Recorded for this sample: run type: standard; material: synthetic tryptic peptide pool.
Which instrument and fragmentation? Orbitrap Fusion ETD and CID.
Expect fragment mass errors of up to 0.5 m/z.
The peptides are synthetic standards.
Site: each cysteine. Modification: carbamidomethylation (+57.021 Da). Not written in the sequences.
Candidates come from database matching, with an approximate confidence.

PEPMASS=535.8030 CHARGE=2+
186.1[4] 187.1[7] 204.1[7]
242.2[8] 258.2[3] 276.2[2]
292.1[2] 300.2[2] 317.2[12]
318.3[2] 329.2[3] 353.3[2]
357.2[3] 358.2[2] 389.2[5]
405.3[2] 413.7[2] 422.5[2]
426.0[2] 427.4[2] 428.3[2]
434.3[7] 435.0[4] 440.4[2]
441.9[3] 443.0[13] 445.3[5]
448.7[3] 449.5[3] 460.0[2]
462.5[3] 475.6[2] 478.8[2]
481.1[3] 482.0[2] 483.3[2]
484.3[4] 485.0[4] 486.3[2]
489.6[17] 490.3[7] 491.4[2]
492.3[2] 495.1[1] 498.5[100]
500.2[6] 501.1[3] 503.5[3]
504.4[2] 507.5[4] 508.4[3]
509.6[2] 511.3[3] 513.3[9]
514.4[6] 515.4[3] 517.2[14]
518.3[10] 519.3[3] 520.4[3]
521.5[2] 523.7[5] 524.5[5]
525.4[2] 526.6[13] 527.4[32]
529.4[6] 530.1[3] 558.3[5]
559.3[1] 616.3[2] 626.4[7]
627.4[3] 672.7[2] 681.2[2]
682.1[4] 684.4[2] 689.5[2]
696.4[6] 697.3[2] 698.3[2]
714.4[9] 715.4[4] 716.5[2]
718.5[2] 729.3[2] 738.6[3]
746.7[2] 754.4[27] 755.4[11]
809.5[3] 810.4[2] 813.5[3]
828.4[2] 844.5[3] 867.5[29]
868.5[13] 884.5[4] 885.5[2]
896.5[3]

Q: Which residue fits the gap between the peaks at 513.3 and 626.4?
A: Between the peaks lies a gap of 113.1, matching leucine or isoleucine (L/I), for which the residue mass is 113.1.

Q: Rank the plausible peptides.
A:
1. GEAVRLQLQG	99%

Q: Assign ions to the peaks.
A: 204.1 y2, 317.2 y3, 445.3 y4, 558.3 y5, 714.4 y6, 813.5 y7, 884.5 y8, 443.0 y8²⁺, 258.2 b3, 357.2 b4, 513.3 b5, 626.4 b6, 754.4 b7, 867.5 b8, 186.1 y2-H2O, 300.2 y3-NH3, 329.2 a4, 498.5 b9²⁺ or y9-H2O²⁺, 559.3 y5 13C, 627.4 b6 13C, 715.4 y6 13C, 755.4 b7 13C, 868.5 b8 13C, 885.5 y8 13C

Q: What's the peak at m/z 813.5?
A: The peak at m/z 813.5 is assigned to y7, which represents the last 7 residues (VRLQLQG), charge 1+.

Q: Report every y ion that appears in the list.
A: y2, y3, y4, y5, y6, y7 and y8.